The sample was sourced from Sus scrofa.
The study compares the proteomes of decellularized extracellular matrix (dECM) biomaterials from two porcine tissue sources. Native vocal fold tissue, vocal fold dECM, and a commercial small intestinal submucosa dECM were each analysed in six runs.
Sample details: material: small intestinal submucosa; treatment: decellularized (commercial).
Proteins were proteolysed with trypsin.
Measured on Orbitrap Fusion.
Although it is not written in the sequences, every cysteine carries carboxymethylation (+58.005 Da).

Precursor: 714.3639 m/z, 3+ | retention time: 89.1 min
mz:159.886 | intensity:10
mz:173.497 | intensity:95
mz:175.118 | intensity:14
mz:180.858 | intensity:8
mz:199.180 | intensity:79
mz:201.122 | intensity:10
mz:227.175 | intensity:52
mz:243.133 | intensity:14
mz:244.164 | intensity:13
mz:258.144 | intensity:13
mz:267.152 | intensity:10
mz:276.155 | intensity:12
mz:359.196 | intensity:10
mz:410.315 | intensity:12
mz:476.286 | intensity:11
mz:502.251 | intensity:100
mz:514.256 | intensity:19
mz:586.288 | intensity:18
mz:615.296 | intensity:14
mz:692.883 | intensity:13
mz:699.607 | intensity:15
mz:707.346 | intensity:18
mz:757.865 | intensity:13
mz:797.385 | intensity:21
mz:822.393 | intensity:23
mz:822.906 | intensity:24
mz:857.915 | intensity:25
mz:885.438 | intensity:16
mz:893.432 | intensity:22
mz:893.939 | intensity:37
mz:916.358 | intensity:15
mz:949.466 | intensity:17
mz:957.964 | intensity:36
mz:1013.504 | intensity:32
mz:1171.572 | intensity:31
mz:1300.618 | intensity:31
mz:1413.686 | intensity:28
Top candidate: ILEAAETLESAGAHFVPEEK [0.99]
Modifications: none
Chemical formula: C95H149N23O33
Calculated mass: 2140.0688 Da
Error: +0.5 ppm
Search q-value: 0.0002
Precursor neutral mass: 2140.070 Da
Order taken from the database: S10-A11, G12-A13, H14-V16, P17-E18, E19-K20
Assignments: [(502.251, "y4"), (199.180, "a2"), (227.175, "b2"), (893.939, "y17^2+ isotope"), (957.964, "y18^2+"), (1013.504, "y9"), (1171.572, "y11"), (1300.618, "y12"), (1413.686, "y13"), (857.915, "y16^2+"), (822.393, "y15^2+"), (893.432, "y17^2+"), (586.288, "y11^2+"), (707.346, "y13^2+"), (885.438, "y7"), (243.133, "int LE"), (258.144, "y2-H2O"), (757.865, "y14^2+"), (276.155, "y2")]